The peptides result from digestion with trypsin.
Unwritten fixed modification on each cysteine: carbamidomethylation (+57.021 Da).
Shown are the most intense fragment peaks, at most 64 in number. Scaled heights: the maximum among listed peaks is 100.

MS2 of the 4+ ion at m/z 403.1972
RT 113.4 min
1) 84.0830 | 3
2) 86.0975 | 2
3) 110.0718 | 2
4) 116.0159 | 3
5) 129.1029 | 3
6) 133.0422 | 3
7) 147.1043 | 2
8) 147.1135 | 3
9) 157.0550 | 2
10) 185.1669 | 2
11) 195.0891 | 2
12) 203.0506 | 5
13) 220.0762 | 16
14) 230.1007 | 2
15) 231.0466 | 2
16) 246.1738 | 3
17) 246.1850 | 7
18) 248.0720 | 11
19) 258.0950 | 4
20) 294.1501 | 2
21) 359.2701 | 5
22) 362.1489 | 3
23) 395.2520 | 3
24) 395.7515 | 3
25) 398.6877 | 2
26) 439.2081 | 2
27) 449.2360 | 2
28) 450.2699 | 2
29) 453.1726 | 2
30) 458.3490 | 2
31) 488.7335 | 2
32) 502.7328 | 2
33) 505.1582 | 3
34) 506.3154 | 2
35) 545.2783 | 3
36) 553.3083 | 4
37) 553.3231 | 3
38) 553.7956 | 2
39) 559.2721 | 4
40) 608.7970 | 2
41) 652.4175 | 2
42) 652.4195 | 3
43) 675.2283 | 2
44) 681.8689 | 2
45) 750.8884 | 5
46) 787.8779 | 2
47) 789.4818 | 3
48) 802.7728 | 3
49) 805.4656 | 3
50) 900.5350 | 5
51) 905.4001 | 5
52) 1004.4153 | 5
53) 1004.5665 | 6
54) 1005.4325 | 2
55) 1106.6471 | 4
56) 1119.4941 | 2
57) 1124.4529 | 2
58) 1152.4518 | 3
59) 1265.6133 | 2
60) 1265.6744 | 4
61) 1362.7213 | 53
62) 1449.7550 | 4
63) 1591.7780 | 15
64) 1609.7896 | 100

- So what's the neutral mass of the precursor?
  In daltons, 1608.760, from (m/z − 1.00728) × 4.

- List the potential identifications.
  CSPCTSQHGHVIVK (confidence 0.99)

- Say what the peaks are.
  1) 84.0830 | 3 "imm. K-NH3"
2) 86.0975 | 2 "imm. L/I"
3) 110.0718 | 2 "imm. H"
4) 116.0159 | 3 "?"
5) 129.1029 | 3 "y1-H2O"
6) 133.0422 | 3 "a1"
7) 147.1043 | 2 "?"
8) 147.1135 | 3 "y1"
9) 157.0550 | 2 "?"
10) 185.1669 | 2 "?"
11) 195.0891 | 2 "?"
12) 203.0506 | 5 "?"
13) 220.0762 | 16 "a2"
14) 230.1007 | 2 "?"
15) 231.0466 | 2 "?"
16) 246.1738 | 3 "?"
17) 246.1850 | 7 "y2"
18) 248.0720 | 11 "b2"
19) 258.0950 | 4 "?"
20) 294.1501 | 2 "?"
21) 359.2701 | 5 "y3"
22) 362.1489 | 3 "?"
23) 395.2520 | 3 "y7²⁺"
24) 395.7515 | 3 "?"
25) 398.6877 | 2 "parent-H2O⁴⁺"
26) 439.2081 | 2 "?"
27) 449.2360 | 2 "?"
28) 450.2699 | 2 "?"
29) 453.1726 | 2 "?"
30) 458.3490 | 2 "y4"
31) 488.7335 | 2 "?"
32) 502.7328 | 2 "?"
33) 505.1582 | 3 "b4"
34) 506.3154 | 2 "?"
35) 545.2783 | 3 "?"
36) 553.3083 | 4 "y10²⁺"
37) 553.3231 | 3 "?"
38) 553.7956 | 2 "?"
39) 559.2721 | 4 "?"
40) 608.7970 | 2 "?"
41) 652.4175 | 2 "y6"
42) 652.4195 | 3 "?"
43) 675.2283 | 2 "b6-H2O"
44) 681.8689 | 2 "y12²⁺"
45) 750.8884 | 5 "?"
46) 787.8779 | 2 "?"
47) 789.4818 | 3 "y7"
48) 802.7728 | 3 "?"
49) 805.4656 | 3 "?"
50) 900.5350 | 5 "y8-NH3"
51) 905.4001 | 5 "?"
52) 1004.4153 | 5 "?"
53) 1004.5665 | 6 "y9"
54) 1005.4325 | 2 "?"
55) 1106.6471 | 4 "?"
56) 1119.4941 | 2 "?"
57) 1124.4529 | 2 "a10"
58) 1152.4518 | 3 "b10"
59) 1265.6133 | 2 "y11"
60) 1265.6744 | 4 "?"
61) 1362.7213 | 53 "y12"
62) 1449.7550 | 4 "y13"
63) 1591.7780 | 15 "?"
64) 1609.7896 | 100 "parent"